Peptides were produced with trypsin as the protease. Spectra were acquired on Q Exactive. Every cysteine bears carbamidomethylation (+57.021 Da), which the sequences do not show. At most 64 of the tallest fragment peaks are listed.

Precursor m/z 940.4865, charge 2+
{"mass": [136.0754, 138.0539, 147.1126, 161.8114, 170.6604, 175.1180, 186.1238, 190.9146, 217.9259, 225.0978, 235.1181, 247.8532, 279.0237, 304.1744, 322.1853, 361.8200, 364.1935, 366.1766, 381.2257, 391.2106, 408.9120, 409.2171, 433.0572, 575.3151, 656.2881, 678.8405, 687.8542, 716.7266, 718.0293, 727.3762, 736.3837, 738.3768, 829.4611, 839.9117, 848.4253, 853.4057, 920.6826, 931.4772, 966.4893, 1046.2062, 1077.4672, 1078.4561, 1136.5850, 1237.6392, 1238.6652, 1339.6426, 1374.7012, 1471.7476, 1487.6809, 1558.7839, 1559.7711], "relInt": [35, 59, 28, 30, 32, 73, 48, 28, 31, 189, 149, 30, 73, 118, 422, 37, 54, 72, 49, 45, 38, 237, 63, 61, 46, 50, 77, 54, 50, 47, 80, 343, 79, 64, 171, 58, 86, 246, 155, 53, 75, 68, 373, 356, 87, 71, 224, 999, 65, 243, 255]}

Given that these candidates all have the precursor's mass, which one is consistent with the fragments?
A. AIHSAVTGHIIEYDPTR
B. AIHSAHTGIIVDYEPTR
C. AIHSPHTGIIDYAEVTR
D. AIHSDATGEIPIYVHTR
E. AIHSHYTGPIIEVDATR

Answer C: AIHSPHTGIIDYAEVTR.

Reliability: almost certain
Fragment annotation: 1471.75: y13+ | 322.19: b3+ | 1136.59: y10+ | 1237.64: y11+ | 738.38: y6+ | 931.48: p-H2O++ | 1558.78: y14+ | 409.22: b4+ | 1374.70: y12+ | 225.10: int. HS | 848.43: y15++ | 966.49: y8+ | 235.12: int. PH | 304.17: b3-H2O+ | 736.38: y13++ | 687.85: y12++ | 175.12: y1+ | 839.91: y15-NH3++ | 575.32: y5+ | 853.41: y7+ | 678.84: y12-H2O++ | 381.23: a4+ | 727.38: y13-H2O++ | 391.21: b4-H2O+ | 136.08: Imm-Y